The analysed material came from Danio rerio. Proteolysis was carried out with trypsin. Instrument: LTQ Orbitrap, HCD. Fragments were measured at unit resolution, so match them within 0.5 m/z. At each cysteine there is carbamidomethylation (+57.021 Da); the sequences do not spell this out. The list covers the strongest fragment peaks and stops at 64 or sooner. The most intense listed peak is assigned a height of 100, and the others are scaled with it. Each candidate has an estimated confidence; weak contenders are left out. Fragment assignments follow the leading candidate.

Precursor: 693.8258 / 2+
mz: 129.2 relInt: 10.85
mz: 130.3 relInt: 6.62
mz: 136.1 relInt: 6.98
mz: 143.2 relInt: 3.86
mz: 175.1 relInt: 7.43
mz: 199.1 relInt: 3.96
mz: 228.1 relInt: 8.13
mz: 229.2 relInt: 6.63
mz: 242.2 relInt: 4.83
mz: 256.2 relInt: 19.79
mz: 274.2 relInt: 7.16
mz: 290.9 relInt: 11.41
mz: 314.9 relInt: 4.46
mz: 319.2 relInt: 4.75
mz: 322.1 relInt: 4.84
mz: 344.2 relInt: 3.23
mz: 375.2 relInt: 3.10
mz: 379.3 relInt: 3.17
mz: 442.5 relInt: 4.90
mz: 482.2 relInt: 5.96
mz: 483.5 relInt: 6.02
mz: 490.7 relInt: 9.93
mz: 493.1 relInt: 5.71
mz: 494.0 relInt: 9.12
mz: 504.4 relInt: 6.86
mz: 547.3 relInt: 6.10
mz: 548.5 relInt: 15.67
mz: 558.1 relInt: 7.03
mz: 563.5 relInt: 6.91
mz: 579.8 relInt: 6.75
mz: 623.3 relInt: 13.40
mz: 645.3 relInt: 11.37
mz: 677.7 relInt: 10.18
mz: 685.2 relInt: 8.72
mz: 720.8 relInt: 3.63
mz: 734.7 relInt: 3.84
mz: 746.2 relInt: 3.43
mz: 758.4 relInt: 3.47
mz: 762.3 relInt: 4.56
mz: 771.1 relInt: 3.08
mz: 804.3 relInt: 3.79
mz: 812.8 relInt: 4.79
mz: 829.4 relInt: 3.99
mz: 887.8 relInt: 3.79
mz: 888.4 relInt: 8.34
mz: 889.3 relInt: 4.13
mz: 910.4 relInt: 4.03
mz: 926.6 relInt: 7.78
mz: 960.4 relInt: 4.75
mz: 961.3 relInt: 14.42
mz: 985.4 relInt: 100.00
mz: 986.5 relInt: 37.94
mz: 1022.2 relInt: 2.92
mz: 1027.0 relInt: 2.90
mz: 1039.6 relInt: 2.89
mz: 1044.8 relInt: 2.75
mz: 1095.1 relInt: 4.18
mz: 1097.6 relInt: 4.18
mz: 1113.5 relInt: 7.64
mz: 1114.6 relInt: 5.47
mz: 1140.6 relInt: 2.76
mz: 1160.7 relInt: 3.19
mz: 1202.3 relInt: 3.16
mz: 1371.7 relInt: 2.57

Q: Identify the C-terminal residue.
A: Arginine, symbol R.

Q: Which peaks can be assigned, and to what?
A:
y3 +SGR	319.2
y5 +YY	645.3
y7 +GW	888.4
y8 +P	985.4
y9 +Q	1113.5
b3 +SSV	274.2
y9-H2O++	548.5
b3-H2O	256.2
Imm-Y	136.1
y7 isotope	889.3
y8 isotope	986.5
y9 isotope	1114.6

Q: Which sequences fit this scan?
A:
- SSVQPGWYYSGR - 0.99

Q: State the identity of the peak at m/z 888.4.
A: The ion at m/z 888.4 is y7, corresponding to the last 7 residues (GWYYSGR), charge 1+.

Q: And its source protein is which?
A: Hedgehog acyltransferase-like, b (hhatlb, F1QYT4), residues 45 to 56.

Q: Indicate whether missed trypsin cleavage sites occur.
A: Zero missed sites.

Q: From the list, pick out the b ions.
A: b3.